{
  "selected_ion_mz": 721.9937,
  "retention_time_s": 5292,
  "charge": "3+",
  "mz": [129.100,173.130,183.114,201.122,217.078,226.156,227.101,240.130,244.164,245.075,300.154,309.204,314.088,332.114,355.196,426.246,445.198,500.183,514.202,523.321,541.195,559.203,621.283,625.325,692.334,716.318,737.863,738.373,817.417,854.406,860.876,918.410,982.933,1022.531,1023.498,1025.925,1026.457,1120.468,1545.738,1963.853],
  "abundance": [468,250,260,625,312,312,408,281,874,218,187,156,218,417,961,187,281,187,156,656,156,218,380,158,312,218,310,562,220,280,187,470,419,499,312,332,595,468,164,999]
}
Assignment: ISEDSSAPEKPSEDAPVT[+79.9663]PK
Conf.: good
Precursor error: -1.3 ppm; Explained intensity: 55%; Backbone bonds with an ion: 5 of 19; Order not shown by the fragments: I1-S2, E3-D4, A7-D14, A15-T18, P19-K20
Assignments: y2+ +PK (244.164), y6+ (692.334), y14+ (1545.738), y18+ (1963.853), b2+ +IS (201.122), b4+ +ED (445.198), y2-H2O+ (226.156), y5-H3PO4+ (523.321), y7-H3PO4++ (355.196), y8-H2O+ (918.410), y10-H3PO4+ (1022.531), b2-H2O+ (183.114), b10-H2O+ (1026.457), a2+ (173.130), prec-NH3+++ (716.318), internal-PE (227.101), internal-ED (245.075)

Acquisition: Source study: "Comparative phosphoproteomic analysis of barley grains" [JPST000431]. Experimental condition: organism: Hordeum vulgare; material: seed embryo; extract: phosphopeptide enrichment (HAMMOC). enzyme=trypsin. Data were collected on TripleTOF 5600.